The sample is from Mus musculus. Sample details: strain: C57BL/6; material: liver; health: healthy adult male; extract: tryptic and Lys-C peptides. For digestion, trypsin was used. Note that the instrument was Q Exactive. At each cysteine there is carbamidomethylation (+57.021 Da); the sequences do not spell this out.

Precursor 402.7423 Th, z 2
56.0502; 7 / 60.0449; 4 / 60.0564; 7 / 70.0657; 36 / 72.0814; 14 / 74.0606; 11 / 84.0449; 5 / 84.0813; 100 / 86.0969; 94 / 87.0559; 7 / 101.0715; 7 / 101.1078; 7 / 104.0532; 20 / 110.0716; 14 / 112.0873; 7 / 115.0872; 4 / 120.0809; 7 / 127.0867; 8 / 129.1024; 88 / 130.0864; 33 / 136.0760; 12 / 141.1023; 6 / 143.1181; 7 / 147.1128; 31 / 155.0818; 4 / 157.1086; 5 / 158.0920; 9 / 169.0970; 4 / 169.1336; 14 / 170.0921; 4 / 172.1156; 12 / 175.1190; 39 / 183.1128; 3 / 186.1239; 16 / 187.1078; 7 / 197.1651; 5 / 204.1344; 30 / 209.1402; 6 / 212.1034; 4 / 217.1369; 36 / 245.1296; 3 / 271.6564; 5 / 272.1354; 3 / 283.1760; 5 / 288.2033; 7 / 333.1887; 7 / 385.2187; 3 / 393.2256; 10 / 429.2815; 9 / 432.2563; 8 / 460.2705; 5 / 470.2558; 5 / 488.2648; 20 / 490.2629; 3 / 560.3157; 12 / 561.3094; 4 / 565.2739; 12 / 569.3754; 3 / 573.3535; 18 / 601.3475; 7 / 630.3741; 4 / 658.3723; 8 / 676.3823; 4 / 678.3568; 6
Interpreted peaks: {"Imm-S": 60.0449, "Imm-K-NH3": 84.0813, "Imm-L/I": 86.0969, "Imm-K": 101.1078, "Imm-M": 104.0532, "Imm-R-NH3": 112.0873, "y1-H2O": 129.1024, "y1-NH3": 130.0864, "y1": 147.1128, "y2-H2O": 186.1239, "y2-NH3": 187.1078, "y2": 204.1344, "a4": 460.2705, "b4-H2O": 470.2558, "b4": 488.2648, "a5": 573.3535, "b5": 601.3475, "a6": 630.3741, "b6": 658.3723}
Possible sequences:
* RLMSLGK, 95%
PTMs: none
Molecular formula: C34H65N11O9S
Error: +1.6 ppm
Matched intensity: 56%
Backbone bonds with an ion: 3 of 6
Measured neutral mass: 803.470 Da
Residues whose order the peaks leave open: R1-S4